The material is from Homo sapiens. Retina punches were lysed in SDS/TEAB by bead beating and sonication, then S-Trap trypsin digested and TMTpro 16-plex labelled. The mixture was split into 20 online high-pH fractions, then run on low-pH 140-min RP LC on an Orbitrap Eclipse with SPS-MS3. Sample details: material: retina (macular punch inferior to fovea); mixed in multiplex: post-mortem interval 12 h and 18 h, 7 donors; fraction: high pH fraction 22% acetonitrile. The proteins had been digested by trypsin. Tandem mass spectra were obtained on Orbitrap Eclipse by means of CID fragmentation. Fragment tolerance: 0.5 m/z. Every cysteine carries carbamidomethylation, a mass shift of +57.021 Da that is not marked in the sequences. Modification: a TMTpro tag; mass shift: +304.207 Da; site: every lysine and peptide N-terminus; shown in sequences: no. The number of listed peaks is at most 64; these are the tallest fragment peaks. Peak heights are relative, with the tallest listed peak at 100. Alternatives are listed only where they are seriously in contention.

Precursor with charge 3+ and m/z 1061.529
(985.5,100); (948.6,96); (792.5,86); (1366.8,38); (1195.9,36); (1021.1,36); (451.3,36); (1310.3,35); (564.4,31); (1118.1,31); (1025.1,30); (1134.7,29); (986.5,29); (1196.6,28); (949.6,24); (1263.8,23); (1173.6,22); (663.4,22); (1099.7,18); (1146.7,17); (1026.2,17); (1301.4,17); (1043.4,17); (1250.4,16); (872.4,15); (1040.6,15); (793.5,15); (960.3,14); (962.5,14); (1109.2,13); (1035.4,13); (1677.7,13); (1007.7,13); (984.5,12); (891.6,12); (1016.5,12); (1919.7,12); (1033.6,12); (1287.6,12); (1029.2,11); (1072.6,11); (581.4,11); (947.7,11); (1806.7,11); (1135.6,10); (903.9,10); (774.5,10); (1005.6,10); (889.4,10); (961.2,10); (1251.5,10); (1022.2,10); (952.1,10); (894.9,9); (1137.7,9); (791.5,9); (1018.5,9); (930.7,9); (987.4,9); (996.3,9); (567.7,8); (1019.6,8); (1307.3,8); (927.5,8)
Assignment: SFDSMISTNCTEELEN(+0.98)AGVEVLK
Conf.: very high
PTMs: deamidation on N16
Taxon: Homo sapiens
Observed mass: 3181.565 Da
Order not fixed by the main ion series: S1-M5, C10-E12
Ion assignments:
451.3: y1+
564.4: y2+
663.4: y3+
792.5: y4+
891.6: y5+
948.6: y6+
1019.6: y7+
1134.7: y8+
1263.8: y9+
1005.6: y15++
1099.7: y17++
872.4: b5+
985.5: b6+
1072.6: b7+
1173.6: b8+
1287.6: b9+
1677.7: b12+
1806.7: b13+
903.9: b13++
1919.7: b14+
960.3: b14++
1025.1: b15++
1118.1: b17++
1146.7: b18++
1195.9: b19++
1310.3: b21++
1366.8: b22++
774.5: y4-H2O+
930.7: y6-H2O+
894.9: b13-H2O++
1109.2: b17-H2O++
1137.7: b18-H2O++
793.5: y4+ iso1
949.6: y6+ iso1
986.5: b6+ iso1
1135.6: y8+ iso1